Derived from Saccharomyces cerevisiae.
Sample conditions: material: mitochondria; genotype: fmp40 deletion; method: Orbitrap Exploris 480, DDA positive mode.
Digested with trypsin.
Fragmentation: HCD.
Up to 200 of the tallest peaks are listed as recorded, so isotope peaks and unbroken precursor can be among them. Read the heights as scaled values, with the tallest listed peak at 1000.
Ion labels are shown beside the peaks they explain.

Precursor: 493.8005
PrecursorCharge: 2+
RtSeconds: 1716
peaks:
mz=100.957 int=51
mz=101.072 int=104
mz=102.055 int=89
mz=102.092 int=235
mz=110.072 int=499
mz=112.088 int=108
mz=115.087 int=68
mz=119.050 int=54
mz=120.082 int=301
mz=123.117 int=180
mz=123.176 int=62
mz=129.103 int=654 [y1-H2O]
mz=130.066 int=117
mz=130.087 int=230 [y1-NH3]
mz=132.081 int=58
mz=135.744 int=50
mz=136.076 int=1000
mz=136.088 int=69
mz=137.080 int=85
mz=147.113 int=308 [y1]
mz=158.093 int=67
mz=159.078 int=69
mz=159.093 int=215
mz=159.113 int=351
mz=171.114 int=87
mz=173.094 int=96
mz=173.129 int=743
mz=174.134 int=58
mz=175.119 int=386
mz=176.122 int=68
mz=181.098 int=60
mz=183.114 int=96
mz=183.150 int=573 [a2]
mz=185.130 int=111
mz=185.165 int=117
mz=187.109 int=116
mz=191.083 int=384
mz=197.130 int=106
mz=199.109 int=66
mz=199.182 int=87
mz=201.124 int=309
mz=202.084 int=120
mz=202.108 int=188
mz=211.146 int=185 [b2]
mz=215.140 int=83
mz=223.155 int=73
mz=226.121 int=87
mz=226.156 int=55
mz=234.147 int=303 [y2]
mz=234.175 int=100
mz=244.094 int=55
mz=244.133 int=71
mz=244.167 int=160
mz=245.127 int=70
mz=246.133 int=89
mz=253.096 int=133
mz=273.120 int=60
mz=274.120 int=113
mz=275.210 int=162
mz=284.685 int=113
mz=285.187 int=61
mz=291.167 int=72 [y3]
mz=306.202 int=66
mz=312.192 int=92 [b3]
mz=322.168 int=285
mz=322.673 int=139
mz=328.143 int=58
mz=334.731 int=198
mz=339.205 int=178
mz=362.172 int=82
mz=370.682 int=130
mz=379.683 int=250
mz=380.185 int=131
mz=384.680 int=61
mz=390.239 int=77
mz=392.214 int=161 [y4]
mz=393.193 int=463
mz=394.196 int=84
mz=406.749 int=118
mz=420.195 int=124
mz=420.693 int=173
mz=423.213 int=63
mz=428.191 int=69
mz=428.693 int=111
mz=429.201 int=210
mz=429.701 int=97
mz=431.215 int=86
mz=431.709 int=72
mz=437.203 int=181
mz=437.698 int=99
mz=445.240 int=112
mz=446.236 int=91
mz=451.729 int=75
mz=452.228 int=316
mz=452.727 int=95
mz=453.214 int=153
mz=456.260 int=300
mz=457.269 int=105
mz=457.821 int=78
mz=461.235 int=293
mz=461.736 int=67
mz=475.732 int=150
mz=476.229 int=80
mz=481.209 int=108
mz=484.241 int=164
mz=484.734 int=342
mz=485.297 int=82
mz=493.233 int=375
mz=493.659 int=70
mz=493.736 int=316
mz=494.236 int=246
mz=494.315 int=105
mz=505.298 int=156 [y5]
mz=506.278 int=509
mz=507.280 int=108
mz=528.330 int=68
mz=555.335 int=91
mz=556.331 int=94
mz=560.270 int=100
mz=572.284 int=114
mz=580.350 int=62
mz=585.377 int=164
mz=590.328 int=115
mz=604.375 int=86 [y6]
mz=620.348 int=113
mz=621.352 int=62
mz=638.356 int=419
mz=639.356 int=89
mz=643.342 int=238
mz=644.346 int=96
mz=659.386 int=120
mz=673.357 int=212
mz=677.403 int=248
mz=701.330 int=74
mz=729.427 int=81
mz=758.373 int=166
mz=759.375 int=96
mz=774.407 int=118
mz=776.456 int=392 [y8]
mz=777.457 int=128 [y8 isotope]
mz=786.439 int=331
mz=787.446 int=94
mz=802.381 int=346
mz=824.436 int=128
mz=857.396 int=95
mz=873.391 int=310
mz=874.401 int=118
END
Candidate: PITAVITGSK, 90%
Molecular formula: C44H79N11O14 | Monoisotopic mass: 985.5808 Da | Precursor error: +5.7 ppm | Explained intensity: 14% | Bonds covered: 8 of 9 | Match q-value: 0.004 | Precursor neutral mass: 985.586 Da | Cleavage: one end was not made by the enzyme | Order not shown by the fragments: P1-I2